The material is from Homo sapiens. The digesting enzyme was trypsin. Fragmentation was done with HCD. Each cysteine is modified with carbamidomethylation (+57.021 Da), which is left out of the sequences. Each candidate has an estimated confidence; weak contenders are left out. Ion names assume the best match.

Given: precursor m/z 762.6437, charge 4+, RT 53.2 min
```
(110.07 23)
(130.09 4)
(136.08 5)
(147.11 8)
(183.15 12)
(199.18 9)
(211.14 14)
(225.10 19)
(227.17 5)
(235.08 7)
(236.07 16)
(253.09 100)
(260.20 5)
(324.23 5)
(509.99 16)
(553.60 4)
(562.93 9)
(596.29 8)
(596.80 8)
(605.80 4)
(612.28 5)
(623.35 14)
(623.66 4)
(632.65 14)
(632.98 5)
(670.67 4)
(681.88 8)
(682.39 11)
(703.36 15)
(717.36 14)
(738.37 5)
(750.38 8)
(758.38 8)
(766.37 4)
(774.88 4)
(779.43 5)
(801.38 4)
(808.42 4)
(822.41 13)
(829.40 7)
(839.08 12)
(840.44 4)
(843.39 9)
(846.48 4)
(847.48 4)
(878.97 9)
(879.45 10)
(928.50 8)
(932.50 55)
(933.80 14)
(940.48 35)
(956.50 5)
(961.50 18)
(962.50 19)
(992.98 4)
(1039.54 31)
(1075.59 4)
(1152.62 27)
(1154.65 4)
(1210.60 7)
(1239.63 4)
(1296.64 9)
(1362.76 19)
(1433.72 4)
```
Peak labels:
imm. H	110.07
imm. Y	136.08
int PL-CO	183.15
int LL-CO	199.18
int PL	211.14
a2	225.10
int LL	227.17
b2-H2O	235.08
b2	253.09
int PLL	324.23
b10-NH3(2+)	596.29
b10-NH3(2+) isotope	596.80
y5	623.35
b17(3+)	632.65
y12(2+)	681.88
b19(3+)	703.36
y6	738.37
precursor-NH3(4+)	758.38
b14(2+)	774.88
y7-NH3	822.41
b15(2+)	843.39
y25(3+)	932.50
y8	940.48
y9	1039.54
y10	1152.62
y12	1362.76
Proposed peptides:
1) DHPLMDRPVFPADGHPLLVTTDTAYLR | fairly confident, 90%
Modified residues: none
Formula: C137H211N37O40S
Theoretical neutral mass: 3046.5335 Da
Cleavages seen: 8 of 26
Measured neutral mass: 3046.546 Da
Order not fixed by the main ion series: D1-H2, P3-G14, P16-L17, T23-R27